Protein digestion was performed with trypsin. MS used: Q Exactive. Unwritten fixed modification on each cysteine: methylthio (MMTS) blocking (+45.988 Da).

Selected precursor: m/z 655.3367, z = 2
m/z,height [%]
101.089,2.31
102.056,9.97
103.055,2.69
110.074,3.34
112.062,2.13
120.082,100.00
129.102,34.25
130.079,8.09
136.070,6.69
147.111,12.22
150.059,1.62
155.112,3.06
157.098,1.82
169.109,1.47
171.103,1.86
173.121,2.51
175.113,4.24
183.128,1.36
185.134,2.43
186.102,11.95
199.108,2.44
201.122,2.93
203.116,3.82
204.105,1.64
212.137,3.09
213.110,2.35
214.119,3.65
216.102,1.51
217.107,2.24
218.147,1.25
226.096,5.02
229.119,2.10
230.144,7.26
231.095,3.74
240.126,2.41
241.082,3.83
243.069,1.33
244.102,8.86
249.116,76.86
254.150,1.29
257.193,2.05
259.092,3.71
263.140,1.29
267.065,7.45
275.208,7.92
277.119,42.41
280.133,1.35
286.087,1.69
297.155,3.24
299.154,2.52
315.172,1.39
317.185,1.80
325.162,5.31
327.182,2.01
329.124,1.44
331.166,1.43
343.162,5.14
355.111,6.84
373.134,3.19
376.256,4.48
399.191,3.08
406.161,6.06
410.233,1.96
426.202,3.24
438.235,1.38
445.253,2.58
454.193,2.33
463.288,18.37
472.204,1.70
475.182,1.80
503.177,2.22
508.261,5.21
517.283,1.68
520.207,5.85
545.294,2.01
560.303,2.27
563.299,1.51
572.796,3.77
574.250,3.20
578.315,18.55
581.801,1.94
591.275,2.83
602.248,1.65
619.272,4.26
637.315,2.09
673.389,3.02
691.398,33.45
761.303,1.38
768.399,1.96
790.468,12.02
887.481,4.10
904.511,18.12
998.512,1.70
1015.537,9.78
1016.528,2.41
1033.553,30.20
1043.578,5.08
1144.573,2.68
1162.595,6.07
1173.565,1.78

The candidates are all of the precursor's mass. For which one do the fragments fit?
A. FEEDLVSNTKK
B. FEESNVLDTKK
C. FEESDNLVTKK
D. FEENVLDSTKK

Final answer: D, FEENVLDSTKK.

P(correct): 99%
Annotated peaks: 120.082 is imm. F | 277.119 is b2 | 129.102 is y1-H2O | 691.398 is y6 | 1033.553 is y9 | 578.315 is y5 | 463.288 is y4 | 904.511 is y8 | 147.111 is y1 | 790.468 is y7 | 102.056 is imm. E | 1015.537 is y9-H2O | 275.208 is y2 | 1162.595 is y10 | 406.161 is b3 | 520.207 is b4 | 343.162 is internal-ENV | 376.256 is y3 | 619.272 is b5 | 887.481 is y8-NH3 | 241.082 is internal-EE-H2O | 572.796 is y10-H2O++ | 259.092 is internal-EE | 214.119 is internal-NV | 373.134 is internal-EEN | 673.389 is y6-H2O | 201.122 is internal-LD-CO | 591.275 is a5 | 1016.528 is y9-NH3 | 560.303 is y5-H2O | 503.177 is b4-NH3 | 229.119 is internal-LD | 581.801 is y10++ | 317.185 is internal-STK | 472.204 is internal-EENV | 517.283 is y9++ | 602.248 is b5-NH3